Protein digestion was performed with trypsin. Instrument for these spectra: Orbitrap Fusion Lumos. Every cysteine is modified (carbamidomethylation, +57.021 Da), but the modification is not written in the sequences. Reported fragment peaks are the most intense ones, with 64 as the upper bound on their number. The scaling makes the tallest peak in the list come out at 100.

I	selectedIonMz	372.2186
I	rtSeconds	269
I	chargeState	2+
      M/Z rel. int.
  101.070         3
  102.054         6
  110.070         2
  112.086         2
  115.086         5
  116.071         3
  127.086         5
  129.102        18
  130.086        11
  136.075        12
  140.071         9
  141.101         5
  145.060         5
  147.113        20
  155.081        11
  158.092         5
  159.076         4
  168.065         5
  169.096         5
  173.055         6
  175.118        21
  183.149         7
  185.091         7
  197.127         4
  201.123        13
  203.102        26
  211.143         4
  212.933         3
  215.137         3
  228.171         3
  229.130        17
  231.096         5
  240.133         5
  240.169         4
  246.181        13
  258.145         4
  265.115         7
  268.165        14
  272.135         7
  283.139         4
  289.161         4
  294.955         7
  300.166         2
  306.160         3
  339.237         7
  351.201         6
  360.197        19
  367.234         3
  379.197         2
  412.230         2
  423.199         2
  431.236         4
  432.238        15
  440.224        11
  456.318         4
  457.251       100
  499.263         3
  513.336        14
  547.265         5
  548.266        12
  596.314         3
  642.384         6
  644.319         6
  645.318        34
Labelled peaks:
ion	m/z
Imm-E	102.054
y1-H2O+	129.102
y1-NH3+	130.086
y1+	147.113
a2+	203.102
y2-H2O+	228.171
b2+	231.096
y2+	246.181
y4+	456.318
y5+	513.336
y6+	642.384
Suggested sequence: TEGPIVK, strong
Modifications: none
Calculated monoisotopic mass: 742.4225 Da
Mass error: +0.2 ppm
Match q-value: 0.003
Order taken from the database: P4-I5